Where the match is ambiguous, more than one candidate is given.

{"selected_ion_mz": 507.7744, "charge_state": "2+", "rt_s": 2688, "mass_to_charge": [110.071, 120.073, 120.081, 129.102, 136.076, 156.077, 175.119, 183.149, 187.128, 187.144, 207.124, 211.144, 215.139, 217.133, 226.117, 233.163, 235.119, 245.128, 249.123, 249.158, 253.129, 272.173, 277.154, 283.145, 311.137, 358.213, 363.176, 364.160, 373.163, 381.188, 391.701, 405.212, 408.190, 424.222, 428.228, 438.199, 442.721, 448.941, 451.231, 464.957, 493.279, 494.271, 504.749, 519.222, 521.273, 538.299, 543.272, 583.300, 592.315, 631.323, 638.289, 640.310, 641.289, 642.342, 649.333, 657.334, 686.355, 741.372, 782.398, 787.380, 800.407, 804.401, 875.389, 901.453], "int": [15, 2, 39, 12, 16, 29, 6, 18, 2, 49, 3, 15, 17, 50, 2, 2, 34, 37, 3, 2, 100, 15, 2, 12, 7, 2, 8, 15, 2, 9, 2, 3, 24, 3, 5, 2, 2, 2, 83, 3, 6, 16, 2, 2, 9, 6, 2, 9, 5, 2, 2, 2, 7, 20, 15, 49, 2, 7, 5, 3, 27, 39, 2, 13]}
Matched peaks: 156.077 y1 | 253.129 y2 | 381.188 y3 | 494.271 y4 | 657.334 y5 | 804.401 y6 | 901.453 y7 | 451.231 y7^2 | 211.144 b2 | 358.213 b3 | 521.273 b4 | 235.119 y2-H2O | 363.176 y3-H2O | 364.160 y3-NH3 | 640.310 y5-NH3 | 787.380 y6-NH3 | 442.721 y7-NH3^2 | 183.149 a2 | 493.279 a4 | 217.133 int(PF-CO) | 226.117 int(QP) | 245.128 int(PF) | 249.158 int(YL-CO) | 277.154 int(YL) | 283.145 int(FY-CO) | 311.137 int(FY) | 405.212 int(YLQ) | 408.190 int(PFY) | 424.222 int(FYL) | 649.333 int(PFYLQ) | 110.071 imm(H) | 120.081 imm(F) | 136.076 imm(Y)
Rank 1: IPFYLQPH - confident, 99%
Calculated mass: 1013.5335 Da | Precursor error: +0.8 ppm | Explained intensity: 75% | Protein match: WD repeat-containing protein 48 (WDR48, Q8TAF3) | Location: 565-572 | Species: Homo sapiens | Observed mass: 1013.534 Da | Order taken from the database: none

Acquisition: The material is from Homo sapiens. Ions fragmented via HCD.